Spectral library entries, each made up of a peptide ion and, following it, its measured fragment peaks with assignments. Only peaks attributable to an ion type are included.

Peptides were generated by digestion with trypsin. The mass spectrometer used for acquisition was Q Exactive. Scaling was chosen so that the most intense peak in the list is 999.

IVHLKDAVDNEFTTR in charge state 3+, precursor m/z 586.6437
120.081 646 imm. F
158.092 132 y1-17
175.119 630 y1
185.165 683 a2
213.160 193 b2
259.139 148 y2-17
276.168 217 y2
332.207 102 b3-18
350.219 612 b3
360.191 86 y3-17
377.214 602 y3
463.304 118 b4
524.283 999 y4
635.316 156 y5-18
653.325 389 y5
750.342 102 y6-17
767.368 551 y6
865.367 108 y7-17
882.392 492 y7
1052.501 122 y9
1167.523 152 y10
1295.628 109 y11
Est. probability: 99%

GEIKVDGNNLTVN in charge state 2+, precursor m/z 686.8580
133.061 999 y1
159.076 359 a2
187.072 495 b2
215.103 364 y2-17
232.129 433 y2
300.155 214 b3
429.237 164 y4-17
464.228 144 b9(2+)
527.321 263 b5
642.347 235 b6
677.856 163 parent-18(2+)
813.411 287 b8
910.433 221 b9-17
927.452 447 b9
1123.576 146 b11-18
Est. probability: 99%

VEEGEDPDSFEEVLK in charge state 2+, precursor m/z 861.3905
120.081 222 imm. F
129.102 534 y1-18
130.087 85 y1-17
147.113 195 y1
201.123 999 a2
229.118 878 b2
230.119 124 b2 M+1
242.186 54 y2-18
260.197 164 y2
282.109 78 int. PDS-18
284.087 60 int. GED-18
298.104 297 int. EEG-18
300.120 138 int. PDS
302.097 133 int. GED
316.114 194 int. EEG
328.113 67 int. DPD
340.151 58 b3-18
358.162 177 b3
359.266 119 y3
406.161 60 int. FEE
415.187 54 b4
431.140 120 int. EGED
447.187 70 int. PDSF
488.308 167 y4
493.196 64 int. SFEE
532.272 82 y9(2+)
576.228 116 int. PDSFE
617.353 133 y5
705.269 223 int. PDSFEE
764.422 77 y6
851.453 250 y7
966.483 83 y8
1045.512 48 y9-18
1063.530 567 y9
1178.560 95 y10
1364.620 68 y12
Est. probability: 99%